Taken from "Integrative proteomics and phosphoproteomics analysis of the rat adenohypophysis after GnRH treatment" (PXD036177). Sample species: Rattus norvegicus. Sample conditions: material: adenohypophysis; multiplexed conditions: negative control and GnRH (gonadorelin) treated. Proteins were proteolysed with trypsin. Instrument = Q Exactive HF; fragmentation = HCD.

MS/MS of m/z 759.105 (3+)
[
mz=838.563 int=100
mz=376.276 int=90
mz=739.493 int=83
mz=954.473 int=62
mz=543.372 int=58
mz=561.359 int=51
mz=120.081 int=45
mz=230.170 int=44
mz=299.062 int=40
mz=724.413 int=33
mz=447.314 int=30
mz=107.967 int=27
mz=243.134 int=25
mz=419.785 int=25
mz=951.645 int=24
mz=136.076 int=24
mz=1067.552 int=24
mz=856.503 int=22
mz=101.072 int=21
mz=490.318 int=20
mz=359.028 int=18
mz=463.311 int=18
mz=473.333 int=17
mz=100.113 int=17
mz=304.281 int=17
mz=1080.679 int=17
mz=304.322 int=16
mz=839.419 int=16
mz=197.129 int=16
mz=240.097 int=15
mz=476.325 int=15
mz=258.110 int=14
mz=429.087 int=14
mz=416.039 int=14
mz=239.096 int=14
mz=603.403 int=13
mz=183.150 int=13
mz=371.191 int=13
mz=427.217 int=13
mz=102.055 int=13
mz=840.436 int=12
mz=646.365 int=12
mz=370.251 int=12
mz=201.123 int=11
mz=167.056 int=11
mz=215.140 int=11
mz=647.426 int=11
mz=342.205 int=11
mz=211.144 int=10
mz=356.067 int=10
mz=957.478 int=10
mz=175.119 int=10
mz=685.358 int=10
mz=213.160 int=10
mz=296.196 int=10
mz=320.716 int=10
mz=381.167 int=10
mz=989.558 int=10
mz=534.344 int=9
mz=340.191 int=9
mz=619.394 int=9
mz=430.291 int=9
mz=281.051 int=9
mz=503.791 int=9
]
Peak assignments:
- imm. Q, 101.072
- imm. E, 102.055
- imm. Y, 136.076
- internal-LP-CO, 183.150
- internal-PV, 197.129
- internal-LP, 211.144
- internal-VL, 213.160
- internal-LE-CO, 215.140
- intact tag, 230.170
- internal-EQ-H2O, 240.097
- internal-LE, 243.134
- internal-EQ, 258.110
- internal-PVV, 296.196
- internal-VLE, 342.205
- internal-LEQ, 371.191
- y1, 376.276
- b2, 430.291
- y2, 447.314
- b3, 543.372
- y3, 561.359
- y4, 724.413
- b5, 739.493
- b6, 838.563
- b7, 951.645
- y6, 954.473
- y7, 1067.552
- b8, 1080.679
Leading candidate: (+229.16)-SLLPVVLEQLDDYNAK(+229.16) (99%)
Chemical formula: C98[13C]8H173N21[15N]2O31
Monoisotopic mass: 2274.2877 Da
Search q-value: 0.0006
Precursor neutral mass: 2274.293 Da